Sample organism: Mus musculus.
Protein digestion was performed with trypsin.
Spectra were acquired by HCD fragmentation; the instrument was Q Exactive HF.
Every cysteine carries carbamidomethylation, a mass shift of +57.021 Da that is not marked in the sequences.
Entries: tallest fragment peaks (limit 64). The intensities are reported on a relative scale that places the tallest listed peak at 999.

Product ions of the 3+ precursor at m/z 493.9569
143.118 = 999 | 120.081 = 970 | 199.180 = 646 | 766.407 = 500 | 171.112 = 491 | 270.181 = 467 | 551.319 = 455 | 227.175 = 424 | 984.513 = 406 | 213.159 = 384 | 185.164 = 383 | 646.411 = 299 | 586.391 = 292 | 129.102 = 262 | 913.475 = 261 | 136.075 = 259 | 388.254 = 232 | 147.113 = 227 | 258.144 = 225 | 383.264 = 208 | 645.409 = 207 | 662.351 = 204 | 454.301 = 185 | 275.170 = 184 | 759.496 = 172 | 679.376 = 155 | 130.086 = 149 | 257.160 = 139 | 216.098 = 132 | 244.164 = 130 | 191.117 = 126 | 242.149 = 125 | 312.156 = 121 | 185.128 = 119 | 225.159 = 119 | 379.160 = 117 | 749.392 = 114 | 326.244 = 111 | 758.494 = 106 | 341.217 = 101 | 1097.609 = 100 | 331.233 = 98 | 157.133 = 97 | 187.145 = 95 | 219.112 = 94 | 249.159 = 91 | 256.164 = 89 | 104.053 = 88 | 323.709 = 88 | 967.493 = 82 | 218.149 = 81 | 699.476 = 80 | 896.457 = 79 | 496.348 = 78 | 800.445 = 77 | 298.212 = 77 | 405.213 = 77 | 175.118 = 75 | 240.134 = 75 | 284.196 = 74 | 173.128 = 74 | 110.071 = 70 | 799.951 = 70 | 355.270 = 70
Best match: GLVLIAFSQYLQK [99%]
Modifications: none | Molecular formula: C71H114N16O18 | Calculated monoisotopic mass: 1478.8497 Da | Mass error: -0.6 ppm | Explained intensity: 76% | Cleavages seen: 11 of 12 | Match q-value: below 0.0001 | Protein: Albumin (Alb, P07724) | Protein positions: 45-57 | Species: Mus musculus | Stretches of unproven order: G1-L2
Ions assigned:
a(2)+	143.118
immonium F	120.081
internal LI-CO	199.180
y(6)+	766.407
b(2)+	171.112
b(3)+	270.181
y(4)+	551.319
internal LI	227.175
y(8)+	984.513
internal LV	213.159
internal LV-CO	185.164
y(1)-H2O+	129.102
y(7)+	913.475
immonium Y	136.075
y(3)+	388.254
y(1)+	147.113
y(2)-NH3+	258.144
b(4)+	383.264
y(5)-NH3+	662.351
y(2)+	275.170
y(5)+	679.376
y(1)-NH3+	130.086
y(2)-H2O+	257.160
internal SQ	216.098
internal AF-CO	191.117
internal LQ	242.149
internal IA	185.128
internal SQY	379.160
internal LVL	326.244
internal IA-CO	157.133
internal AF	219.112
y(8)-NH3+	967.493
y(7)-NH3+	896.457
b(5)+	496.348
internal LIA	298.212
internal QYL	405.213
a(4)+	355.270